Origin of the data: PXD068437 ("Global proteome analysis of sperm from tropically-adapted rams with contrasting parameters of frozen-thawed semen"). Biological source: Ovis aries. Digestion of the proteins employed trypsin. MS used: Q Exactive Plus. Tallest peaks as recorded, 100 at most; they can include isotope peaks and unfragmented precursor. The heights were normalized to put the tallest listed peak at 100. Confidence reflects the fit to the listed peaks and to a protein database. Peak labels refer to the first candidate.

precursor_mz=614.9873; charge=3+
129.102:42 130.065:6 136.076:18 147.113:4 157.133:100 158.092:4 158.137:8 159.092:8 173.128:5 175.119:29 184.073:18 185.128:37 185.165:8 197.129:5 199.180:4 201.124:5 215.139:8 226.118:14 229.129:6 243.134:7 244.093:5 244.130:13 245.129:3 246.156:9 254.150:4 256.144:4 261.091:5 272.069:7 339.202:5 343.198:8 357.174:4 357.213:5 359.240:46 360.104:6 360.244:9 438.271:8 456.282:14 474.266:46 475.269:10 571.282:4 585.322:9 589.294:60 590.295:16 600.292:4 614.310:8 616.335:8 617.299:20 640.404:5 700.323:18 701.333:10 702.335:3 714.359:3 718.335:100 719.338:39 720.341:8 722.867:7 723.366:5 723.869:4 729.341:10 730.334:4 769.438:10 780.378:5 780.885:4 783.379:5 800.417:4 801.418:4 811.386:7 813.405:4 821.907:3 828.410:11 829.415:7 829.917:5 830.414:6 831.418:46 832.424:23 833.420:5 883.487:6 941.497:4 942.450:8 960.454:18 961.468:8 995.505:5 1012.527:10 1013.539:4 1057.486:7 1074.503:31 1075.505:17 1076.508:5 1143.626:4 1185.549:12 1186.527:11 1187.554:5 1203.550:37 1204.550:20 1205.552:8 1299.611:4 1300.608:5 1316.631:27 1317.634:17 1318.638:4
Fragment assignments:
ion	m/z
y1	175.119
y2	246.156
y3	359.240
y4	474.266
y5	589.294
y6	718.335
y7	831.418
y8	960.454
y9	1074.503
y10	1203.550
y11	1316.631
y12(2+)	722.867
y13(2+)	780.378
b2	185.128
b6	640.404
b7	769.438
b8	883.487
b9	1012.527
y1-NH3	158.092
y2-NH3	229.129
y5-H2O	571.282
y6-H2O	700.323
y7-H2O	813.405
y8-H2O	942.450
y9-NH3	1057.486
y10-NH3	1186.527
y11-NH3	1299.611
y12-NH3(2+)	714.359
b9-NH3	995.505
a2	157.133
int. LE-CO	215.139
int. LE	243.134
int. EN	244.093
int. DK	244.130
int. VDK	343.198
int. LEN	357.174
int. DKL	357.213
int. EDD	360.104
int. LVDK	456.282
a2 M+1	158.137
y3 M+1	360.244
y4 M+1	475.269
y5 M+1	590.295
y6 M+1	719.338
y6 M+2	720.341
y12(2+) M+1	723.366
y12(2+) M+2	723.869
y13(2+) M+1	780.885
y7 M+1	832.424
b9 M+1	1013.539
y9 M+1	1075.505
y9 M+2	1076.508
y10 M+1	1204.550
y10 M+2	1205.552
y11-NH3 M+1	1300.608
y11 M+1	1317.634
y11 M+2	1318.638
ID: ALVDKLENELEDDLAR
Posterior probability: 0.99
Modified residues: none
Formula: C78H131N21O30
Precursor mass error: +1.6 ppm
Share of listed intensity explained: 74%
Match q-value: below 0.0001
Residues whose order the peaks leave open: A1-L2